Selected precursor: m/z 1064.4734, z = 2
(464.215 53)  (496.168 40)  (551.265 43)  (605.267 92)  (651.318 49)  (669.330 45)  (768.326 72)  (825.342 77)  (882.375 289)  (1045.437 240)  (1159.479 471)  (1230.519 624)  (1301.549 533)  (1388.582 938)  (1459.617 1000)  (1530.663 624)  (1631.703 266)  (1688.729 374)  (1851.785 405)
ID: IYYGTAASAANYGGYGGNSDR
Posterior probability: 99%
Modified residues: none | Formula: C92H130N26O33 | Theoretical neutral mass: 2126.9294 Da | Precursor mass error: +1.4 ppm | Intensity explained: 98% | Precursor neutral mass: 2126.932 Da | Order not shown by the fragments: I1-Y2, G16-R21
Labelled peaks:
- 605.27: y(6)
- 651.32: b(6)-H2O
- 669.33: b(6)
- 768.33: y(7)
- 825.34: y(8)
- 882.38: y(9)
- 1045.44: y(10)
- 1159.48: y(11)
- 1230.52: y(12)
- 1301.55: y(13)
- 1388.58: y(14)
- 1459.62: y(15)
- 1530.66: y(16)
- 1631.70: y(17)
- 1688.73: y(18)
- 1851.79: y(19)

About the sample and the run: The sample was obtained from Arabidopsis thaliana. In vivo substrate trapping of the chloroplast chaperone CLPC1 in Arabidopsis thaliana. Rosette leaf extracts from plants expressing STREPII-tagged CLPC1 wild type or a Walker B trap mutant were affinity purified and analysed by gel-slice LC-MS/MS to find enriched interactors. Conditions of this sample: material: rosette leaf, StrepTactin affinity eluate. Digestion protease: trypsin. Analysis was carried out on Q Exactive.